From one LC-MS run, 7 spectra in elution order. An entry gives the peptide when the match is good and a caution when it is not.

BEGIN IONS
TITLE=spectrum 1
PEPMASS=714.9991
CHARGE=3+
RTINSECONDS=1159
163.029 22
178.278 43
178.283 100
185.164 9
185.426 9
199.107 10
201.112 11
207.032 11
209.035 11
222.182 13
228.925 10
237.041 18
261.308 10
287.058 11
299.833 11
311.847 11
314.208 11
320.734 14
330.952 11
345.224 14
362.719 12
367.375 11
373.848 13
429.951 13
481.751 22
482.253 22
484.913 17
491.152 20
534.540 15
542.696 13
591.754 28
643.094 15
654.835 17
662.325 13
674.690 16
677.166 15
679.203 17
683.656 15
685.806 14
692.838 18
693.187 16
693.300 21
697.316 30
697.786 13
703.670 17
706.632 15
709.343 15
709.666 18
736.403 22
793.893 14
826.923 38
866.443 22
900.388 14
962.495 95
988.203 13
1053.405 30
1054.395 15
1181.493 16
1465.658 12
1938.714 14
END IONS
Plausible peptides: not identified

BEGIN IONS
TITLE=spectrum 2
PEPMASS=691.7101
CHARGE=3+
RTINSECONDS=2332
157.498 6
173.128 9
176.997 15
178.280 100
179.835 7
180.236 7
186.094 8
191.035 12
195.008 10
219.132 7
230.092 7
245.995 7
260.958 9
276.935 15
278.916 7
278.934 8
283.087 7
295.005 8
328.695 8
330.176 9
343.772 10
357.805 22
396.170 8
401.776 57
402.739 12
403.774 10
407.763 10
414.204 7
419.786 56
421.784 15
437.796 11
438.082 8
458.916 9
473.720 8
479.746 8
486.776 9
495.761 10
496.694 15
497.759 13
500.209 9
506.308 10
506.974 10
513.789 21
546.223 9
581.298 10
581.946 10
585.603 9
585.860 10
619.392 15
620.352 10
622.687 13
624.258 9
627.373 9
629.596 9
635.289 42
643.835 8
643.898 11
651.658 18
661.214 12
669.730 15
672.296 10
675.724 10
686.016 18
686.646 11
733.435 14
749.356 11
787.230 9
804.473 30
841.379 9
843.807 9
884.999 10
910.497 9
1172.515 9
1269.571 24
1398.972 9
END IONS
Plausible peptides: none found

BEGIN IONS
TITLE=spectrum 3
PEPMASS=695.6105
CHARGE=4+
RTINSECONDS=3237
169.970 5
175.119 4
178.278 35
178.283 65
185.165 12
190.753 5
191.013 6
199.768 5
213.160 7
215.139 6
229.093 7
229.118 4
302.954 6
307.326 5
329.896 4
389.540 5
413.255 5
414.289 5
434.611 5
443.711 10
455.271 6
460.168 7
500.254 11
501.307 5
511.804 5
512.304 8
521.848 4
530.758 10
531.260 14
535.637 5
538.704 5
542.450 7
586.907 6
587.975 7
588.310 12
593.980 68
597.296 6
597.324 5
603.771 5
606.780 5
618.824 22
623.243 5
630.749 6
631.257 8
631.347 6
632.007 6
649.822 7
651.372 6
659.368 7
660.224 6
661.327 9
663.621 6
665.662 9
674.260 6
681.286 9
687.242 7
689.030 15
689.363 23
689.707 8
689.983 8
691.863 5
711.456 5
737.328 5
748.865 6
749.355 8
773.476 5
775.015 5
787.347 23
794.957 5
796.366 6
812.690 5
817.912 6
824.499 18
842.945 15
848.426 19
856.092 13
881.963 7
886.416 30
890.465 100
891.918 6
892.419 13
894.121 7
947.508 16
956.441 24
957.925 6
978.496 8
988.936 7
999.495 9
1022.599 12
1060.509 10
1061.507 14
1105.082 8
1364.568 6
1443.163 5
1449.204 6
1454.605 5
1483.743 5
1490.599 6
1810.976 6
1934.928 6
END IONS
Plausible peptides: not identified

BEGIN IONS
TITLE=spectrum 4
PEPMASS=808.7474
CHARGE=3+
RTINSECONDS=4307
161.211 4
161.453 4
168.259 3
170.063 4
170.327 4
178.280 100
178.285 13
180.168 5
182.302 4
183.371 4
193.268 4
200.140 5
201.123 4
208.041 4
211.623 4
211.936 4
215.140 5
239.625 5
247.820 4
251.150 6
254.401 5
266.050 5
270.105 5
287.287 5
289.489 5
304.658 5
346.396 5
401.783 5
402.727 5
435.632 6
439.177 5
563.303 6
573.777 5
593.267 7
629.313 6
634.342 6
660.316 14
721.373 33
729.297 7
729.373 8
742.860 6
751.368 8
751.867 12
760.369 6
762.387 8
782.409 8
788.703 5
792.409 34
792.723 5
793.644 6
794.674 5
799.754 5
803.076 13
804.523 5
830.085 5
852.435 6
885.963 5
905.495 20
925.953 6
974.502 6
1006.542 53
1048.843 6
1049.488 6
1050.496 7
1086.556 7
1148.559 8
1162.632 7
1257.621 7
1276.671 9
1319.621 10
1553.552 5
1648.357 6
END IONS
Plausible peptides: unknown

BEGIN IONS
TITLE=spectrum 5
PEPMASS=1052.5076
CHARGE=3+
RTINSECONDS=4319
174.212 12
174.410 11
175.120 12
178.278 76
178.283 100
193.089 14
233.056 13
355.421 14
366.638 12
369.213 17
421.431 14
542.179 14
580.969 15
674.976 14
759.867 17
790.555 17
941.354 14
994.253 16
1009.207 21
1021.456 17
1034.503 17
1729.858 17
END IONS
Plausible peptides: not identified

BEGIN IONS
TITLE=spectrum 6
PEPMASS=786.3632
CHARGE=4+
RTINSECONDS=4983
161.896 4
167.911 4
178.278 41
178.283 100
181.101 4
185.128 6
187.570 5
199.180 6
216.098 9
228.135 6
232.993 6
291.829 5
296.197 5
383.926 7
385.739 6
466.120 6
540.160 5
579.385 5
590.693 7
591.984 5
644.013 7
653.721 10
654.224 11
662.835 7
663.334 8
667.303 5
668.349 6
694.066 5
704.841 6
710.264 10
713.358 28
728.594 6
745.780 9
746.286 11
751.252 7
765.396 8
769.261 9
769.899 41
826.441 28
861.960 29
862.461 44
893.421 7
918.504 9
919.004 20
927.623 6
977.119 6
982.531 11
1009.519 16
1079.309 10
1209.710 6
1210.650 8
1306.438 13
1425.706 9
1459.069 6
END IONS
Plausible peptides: unassigned

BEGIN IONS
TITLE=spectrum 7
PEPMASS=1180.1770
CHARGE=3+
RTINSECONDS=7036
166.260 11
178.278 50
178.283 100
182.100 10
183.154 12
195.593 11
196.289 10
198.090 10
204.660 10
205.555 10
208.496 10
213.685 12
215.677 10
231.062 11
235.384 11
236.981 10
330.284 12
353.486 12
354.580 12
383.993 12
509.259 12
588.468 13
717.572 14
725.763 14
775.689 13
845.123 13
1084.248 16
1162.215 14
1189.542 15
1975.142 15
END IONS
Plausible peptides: no peptide assigned

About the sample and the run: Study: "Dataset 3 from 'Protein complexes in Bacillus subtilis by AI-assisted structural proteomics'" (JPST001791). Sample species: Bacillus subtilis subsp. subtilis str. 168. In-cell crosslinking mass spectrometry with the cleavable crosslinker DSSO was used to map protein-protein interactions in Bacillus subtilis. For this dataset the soluble proteome of crosslinked cells was separated by protein size exclusion chromatography into pools, each digested, with crosslinked peptides enriched and fractionated by cation exchange and peptide size exclusion chromatography before LC-MS; results were used to validate AlphaFold-Multimer models. Sample conditions: strain: 168; material: cells, soluble proteome; treatment: in-cell crosslinking with DSSO; extract: crosslinked peptides enriched by cation exchange and size exclusion chromatography. Proteolysis: trypsin. Mass spectrometer: Orbitrap Fusion Lumos.